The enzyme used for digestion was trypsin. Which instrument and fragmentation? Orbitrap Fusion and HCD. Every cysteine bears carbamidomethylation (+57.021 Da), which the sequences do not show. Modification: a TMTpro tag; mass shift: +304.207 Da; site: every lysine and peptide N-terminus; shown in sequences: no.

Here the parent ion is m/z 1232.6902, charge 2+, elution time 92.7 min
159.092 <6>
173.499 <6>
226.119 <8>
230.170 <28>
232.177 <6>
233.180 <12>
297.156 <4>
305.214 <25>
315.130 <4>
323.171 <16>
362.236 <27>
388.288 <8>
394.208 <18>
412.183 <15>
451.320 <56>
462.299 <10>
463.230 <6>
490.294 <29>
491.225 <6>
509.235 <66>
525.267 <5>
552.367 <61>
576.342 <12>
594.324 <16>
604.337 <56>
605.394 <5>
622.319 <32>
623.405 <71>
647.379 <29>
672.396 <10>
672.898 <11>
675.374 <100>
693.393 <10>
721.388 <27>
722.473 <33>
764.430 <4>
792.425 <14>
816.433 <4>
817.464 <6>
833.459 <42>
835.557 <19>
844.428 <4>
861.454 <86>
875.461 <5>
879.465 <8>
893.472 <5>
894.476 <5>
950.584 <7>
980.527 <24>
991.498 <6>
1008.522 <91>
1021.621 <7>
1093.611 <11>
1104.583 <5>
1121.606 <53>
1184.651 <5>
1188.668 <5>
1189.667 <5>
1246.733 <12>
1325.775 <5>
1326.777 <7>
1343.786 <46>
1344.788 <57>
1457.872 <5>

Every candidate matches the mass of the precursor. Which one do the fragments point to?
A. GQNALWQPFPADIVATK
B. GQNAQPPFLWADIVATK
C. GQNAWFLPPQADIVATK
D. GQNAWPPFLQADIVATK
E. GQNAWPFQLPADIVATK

Answer: C (GQNAWFLPPQADIVATK). Matched ions (b and y): 11 for A, 11 for B, 17 for C, 12 for D and 12 for E.

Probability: 99%
Assignments:
W immonium: 159.092
int(PQ): 226.119
int(PQA): 297.156
cleaved tag: 305.214
int(QAD): 315.130
int(PPQ): 323.171
b1: 362.236
int(PPQA): 394.208
int(PQAD): 412.183
y1: 451.320
a2: 462.299
b2: 490.294
int(PPQAD): 509.235
int(PQADI): 525.267
y2: 552.367
a3: 576.342
b3: 604.337
y3-H2O: 605.394
int(PPQADI): 622.319
y3: 623.405
a4: 647.379
y10^2: 672.396
y10^2+i: 672.898
b4: 675.374
y4: 722.473
a5: 833.459
y5: 835.557
b5-NH3: 844.428
b5: 861.454
y6: 950.584
a6: 980.527
b6-NH3: 991.498
b6: 1008.522
y7: 1021.621
a7: 1093.611
b7-NH3: 1104.583
b7: 1121.606
y9: 1246.733
y10-H2O: 1325.775
y10-H2O+i: 1326.777
y10: 1343.786
y10+i: 1344.788